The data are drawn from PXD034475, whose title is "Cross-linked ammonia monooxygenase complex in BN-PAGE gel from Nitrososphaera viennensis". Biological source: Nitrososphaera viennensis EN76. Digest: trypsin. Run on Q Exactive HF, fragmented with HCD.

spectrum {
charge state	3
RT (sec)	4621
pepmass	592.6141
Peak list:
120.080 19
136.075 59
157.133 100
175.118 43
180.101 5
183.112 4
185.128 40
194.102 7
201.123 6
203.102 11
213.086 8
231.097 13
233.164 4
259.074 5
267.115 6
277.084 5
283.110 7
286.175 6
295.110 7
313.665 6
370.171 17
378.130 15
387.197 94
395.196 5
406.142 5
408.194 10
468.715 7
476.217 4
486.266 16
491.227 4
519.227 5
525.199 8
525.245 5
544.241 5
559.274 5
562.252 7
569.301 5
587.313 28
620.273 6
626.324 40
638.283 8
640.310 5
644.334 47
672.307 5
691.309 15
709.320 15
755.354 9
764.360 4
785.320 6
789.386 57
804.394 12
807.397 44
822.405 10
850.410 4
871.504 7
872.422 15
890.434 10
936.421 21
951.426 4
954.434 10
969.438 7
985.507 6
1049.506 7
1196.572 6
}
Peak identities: imm. F at 120.080, imm. Y at 136.075, a2 at 157.133, y1 at 175.118, int(TV-H2O) at 183.112, b2 at 185.128, y3++ at 194.102, int(TV) at 201.123, int(TE-CO) at 203.102, int(PD) at 213.086, int(TE) at 231.097, int(EM[Oxidation]-H2O) at 259.074, int(M[Oxidation]F-CO) at 267.115, int(EM[Oxidation]) at 277.084, b3 at 286.175, int(M[Oxidation]F) at 295.110, y6-H2O++ at 313.665, y3-NH3 at 370.171, int(TEM[Oxidation]) at 378.130, y3 at 387.197, y7-H2O++ at 395.196, int(M[Oxidation]FL) at 408.194, y8-H2O++ at 468.715, y4 at 486.266, int(TEM[Oxidation]F) at 525.199, b5-H2O at 544.241, b5 at 562.252, y5-H2O at 569.301, y5 at 587.313, y6-H2O at 626.324, y6 at 644.334, y11-H2O++ at 672.307, b6-H2O at 691.309, b6 at 709.320, y7-H2O at 789.386, b7-H2O at 804.394, y7 at 807.397, b7 at 822.405, y8-CH4SO at 890.434, y8-H2O at 936.421, b8-H2O at 951.426, y8 at 954.434, b8 at 969.438, y9-H2O at 1049.506, y10-H2O at 1196.572
Candidate sequences:
* ALTEM[Oxidation]FLM[Oxidation]YGTVPDR, 99%
Modifications: oxidation on M5 and oxidation on M8
Formula: C78H122N18O25S2
Calculated mass: 1774.8270 Da
Bond coverage: 11 of 14
Measured neutral mass: 1774.820 Da